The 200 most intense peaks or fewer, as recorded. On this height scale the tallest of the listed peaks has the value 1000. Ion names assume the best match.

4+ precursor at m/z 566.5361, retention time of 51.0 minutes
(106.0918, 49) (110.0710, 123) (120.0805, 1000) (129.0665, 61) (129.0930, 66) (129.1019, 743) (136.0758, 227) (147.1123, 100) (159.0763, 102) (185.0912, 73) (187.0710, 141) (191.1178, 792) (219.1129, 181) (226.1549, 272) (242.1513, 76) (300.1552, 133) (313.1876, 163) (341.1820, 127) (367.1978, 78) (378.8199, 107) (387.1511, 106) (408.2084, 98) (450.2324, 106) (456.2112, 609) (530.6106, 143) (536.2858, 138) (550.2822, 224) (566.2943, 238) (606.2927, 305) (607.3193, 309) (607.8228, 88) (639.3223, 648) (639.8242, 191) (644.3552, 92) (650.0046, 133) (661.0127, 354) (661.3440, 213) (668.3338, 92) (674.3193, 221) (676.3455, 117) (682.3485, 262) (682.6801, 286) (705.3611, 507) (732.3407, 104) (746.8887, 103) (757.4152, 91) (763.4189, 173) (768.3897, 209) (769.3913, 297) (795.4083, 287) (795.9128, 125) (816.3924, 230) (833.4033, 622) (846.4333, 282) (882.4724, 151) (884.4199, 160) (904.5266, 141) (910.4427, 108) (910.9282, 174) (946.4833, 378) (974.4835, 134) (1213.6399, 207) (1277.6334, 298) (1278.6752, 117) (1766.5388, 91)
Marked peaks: 147.11 is y1 +K, 367.20 is y3 +GY, 732.34 is y6 +AFM[Oxidation], 833.40 is y7 +T, 946.48 is y8 +L, 1277.63 is y11 +PPH, 639.32 is y11 2+, 746.89 is y13 2+ +SK, 795.41 is y14 2+ +P, 530.61 is y14 3+, 910.44 is y16 2+ +DD, 974.48 is y17 2+ +K, 650.00 is y17 3+, 682.35 is y18 3+ +P, 219.11 is b2 +AF, 674.32 is b6, 129.10 is y1-H2O, 450.23 is y4-CH4SO, 769.39 is y7-CH4SO, 882.47 is y8-CH4SO, 1213.64 is y11-CH4SO, 607.32 is y11-CH4SO 2+, 191.12 is a2, 313.19 is int. PSK, 341.18 is int. PKD, 456.21 is int. PKDD, 644.36 is int. PSKPPH, 110.07 is Imm-H, 120.08 is Imm-F, 136.08 is Imm-Y, 607.82 is y11-CH4SO 2+ isotope, 639.82 is y11 2+ isotope, 682.68 is y18 3+ isotope, 795.91 is y14 2+ isotope
Plausible peptides: {"AFPKDDPSKPPHLTAFM[Oxidation]GYK": 0.99}
Modifications: oxidation on M17
Theoretical neutral mass: 2262.1143 Da
Precursor mass error: +0.4 ppm
Intensity explained: 65%
Backbone bonds with an ion: 11 of 19
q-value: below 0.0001
Taxon: Toxoplasma gondii
Order not fixed by the main ion series: A1-F2, S8-K9, P10-H12, A15-M17, G18-Y19

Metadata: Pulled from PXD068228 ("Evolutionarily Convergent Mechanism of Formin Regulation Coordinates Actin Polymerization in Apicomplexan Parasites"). The sample was sourced from Toxoplasma gondii ME49. Sample conditions: strain: ME49; extract: in-gel tryptic digest. For digestion, trypsin was used. Acquisition instrument: Orbitrap Eclipse.